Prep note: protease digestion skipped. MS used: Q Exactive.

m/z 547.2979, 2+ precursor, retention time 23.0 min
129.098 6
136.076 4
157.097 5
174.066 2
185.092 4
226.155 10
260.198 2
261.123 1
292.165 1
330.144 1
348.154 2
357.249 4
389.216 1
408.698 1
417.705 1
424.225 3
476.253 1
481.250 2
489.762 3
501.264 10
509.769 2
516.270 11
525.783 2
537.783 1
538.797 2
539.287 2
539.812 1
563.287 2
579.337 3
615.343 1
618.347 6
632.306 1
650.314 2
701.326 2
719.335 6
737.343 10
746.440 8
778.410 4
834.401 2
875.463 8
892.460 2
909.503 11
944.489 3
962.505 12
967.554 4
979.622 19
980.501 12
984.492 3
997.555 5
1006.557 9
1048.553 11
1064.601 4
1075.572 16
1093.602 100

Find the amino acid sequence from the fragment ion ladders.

The neutral mass calculated from the precursor m/z 547.2979 and charge 2+ is 1092.581 Da.

The y series is read from the C-terminus and starts from water plus a proton (19.018):
y2 260.198: +241.180 = a mass that would fit K + L/I
y3 357.249: +97.051 = P
y? 618.347: +261.098 = a mass that would fit F + N, or M(+15.99) + N
y? 746.440: +128.093 = K
y? 909.503: +163.063 = Y
y? 1006.557: +97.054 = P
Delta mass, final y ion to intact peptide (MH+): 87.03 = S

From a start of one proton (1.007), the b ions read from the N-terminal end:
b2 185.092: +184.085 = a mass that would fit P + S
b3 348.154: +163.062 = Y
b4 476.253: +128.099 = K
b5 563.287: +87.034 = S
b6 650.314: +87.027 = S
b7 737.343: +87.029 = S
b8 834.401: +97.058 = P
b9 962.505: +128.104 = K
From the final b ion to the full peptide (MH+, water subtracted): 113.07 = L/I

Calculated mass 1092.582 Da; matched peptide SPYKSSSPKL. The masses do not tell L from I, so that choice is not read from the ladders.

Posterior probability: 99%
Annotated peaks:
136.076 imm Y
157.097 a2
185.092 b2
260.198 y2
330.144 b3-18
348.154 b3
357.249 y3
389.216 int(PYK)
408.698 b8-18(2+)
417.705 b8(2+)
476.253 b4
563.287 b5
618.347 y6
632.306 b6-18
650.314 b6
719.335 b7-18
737.343 b7
746.440 y7
834.401 b8
909.503 y8
944.489 b9-18
962.505 b9
1006.557 y9